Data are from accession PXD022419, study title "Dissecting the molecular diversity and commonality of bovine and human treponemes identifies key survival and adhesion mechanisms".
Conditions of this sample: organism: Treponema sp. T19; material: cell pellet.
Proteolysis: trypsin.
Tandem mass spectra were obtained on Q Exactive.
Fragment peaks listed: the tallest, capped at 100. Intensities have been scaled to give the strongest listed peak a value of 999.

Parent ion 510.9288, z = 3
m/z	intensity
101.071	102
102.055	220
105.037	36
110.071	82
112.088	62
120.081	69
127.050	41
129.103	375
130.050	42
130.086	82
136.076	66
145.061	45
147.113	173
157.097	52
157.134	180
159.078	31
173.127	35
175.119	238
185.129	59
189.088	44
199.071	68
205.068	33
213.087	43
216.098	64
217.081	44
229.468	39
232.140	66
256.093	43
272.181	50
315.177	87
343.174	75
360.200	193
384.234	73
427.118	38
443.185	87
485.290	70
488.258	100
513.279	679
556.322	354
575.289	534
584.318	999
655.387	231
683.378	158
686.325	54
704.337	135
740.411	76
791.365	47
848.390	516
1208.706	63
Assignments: 584.318 -> b5, 513.279 -> b4, 575.289 -> y5, 848.390 -> y8, 129.103 -> int. VG-CO, 556.322 -> a5, 175.119 -> y1, 655.387 -> a6, 102.055 -> immonium E, 360.200 -> y3, 683.378 -> b6, 704.337 -> y6, 101.071 -> immonium Q, 488.258 -> y4, 740.411 -> b7, 343.174 -> y3-NH3, 384.234 -> b3, 199.071 -> int. SE-H2O, 232.140 -> y2, 216.098 -> int. SQ, 112.088 -> immonium R-NH3, 686.325 -> y6-H2O, 157.097 -> int. VG, 791.365 -> y7, 145.061 -> int. GS, 217.081 -> int. SE, 189.088 -> int. SE-CO, 127.050 -> int. GS-H2O
Call: RNLEAVGSESQQGR
Match confidence: 99%
Also possible: none close
Modified residues: none
Monoisotopic mass: 1529.7546 Da
Error: +6.5 ppm
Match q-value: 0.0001
From protein: DUF4139 domain-containing protein (HMPREF9195_00629, A0AA87TFT8)
Position in protein: 615-628
Order not shown by the fragments: R1-L3